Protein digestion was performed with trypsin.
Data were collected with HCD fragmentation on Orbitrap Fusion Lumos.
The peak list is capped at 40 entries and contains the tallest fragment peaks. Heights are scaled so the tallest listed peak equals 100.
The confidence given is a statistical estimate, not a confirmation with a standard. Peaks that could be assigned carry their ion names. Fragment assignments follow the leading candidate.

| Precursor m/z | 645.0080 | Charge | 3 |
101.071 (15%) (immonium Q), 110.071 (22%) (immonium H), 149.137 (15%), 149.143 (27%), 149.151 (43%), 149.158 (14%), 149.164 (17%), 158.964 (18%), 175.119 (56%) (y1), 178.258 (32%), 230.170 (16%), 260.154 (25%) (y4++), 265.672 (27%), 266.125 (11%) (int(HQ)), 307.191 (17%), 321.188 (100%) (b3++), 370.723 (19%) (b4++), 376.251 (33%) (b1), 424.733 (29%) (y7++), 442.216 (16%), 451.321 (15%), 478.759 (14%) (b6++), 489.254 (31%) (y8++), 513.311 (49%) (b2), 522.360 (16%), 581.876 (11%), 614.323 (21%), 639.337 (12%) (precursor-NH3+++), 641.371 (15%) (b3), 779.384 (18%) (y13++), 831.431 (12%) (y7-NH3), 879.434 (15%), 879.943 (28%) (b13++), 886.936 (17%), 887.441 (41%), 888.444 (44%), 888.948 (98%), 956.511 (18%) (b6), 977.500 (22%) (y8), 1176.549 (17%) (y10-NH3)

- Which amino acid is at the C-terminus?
  R, arginine.

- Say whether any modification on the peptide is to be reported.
  Yes, it is modified: a TMTpro tag on the N-terminus.

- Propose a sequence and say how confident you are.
  (tmtpro)-AHQVTDESLESTRR [very high, 99%]

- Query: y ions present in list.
  y1, y4, y7, y8 and y13.

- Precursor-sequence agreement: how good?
  Against the calculated m/z of 645.0068, the error is +1.9 ppm.

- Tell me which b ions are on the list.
  b1, b2, b3, b4, b6 and b13.